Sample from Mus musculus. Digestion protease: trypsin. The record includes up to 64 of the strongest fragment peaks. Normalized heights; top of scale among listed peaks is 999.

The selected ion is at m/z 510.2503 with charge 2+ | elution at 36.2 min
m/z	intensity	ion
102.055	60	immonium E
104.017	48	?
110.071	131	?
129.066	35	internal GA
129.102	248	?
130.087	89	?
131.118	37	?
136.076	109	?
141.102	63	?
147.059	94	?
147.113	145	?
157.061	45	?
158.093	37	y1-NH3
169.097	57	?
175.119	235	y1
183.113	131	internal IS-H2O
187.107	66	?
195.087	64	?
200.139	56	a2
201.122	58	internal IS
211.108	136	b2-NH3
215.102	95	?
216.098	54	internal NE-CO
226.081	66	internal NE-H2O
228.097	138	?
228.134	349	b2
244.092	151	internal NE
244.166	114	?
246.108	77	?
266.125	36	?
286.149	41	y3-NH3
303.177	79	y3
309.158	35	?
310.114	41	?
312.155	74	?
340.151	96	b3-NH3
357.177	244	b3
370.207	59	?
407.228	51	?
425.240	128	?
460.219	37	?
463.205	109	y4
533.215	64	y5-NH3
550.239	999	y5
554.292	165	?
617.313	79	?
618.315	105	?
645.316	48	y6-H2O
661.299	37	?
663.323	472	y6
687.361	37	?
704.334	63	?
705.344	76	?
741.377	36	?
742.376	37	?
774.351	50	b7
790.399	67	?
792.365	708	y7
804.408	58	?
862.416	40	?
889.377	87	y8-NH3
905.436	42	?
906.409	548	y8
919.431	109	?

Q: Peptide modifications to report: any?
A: Yes, it bears carbamidomethylation on C6.

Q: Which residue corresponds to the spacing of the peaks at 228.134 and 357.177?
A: The two peaks differ by 129.043; this matches glutamate (E), residue mass 129.043.

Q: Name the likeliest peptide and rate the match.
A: INEISC[+57.0215]GAR 0.99

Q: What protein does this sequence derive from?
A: Very low-density lipoprotein receptor (Vldlr, P98156), residues 115 to 123.

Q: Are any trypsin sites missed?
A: No missed sites.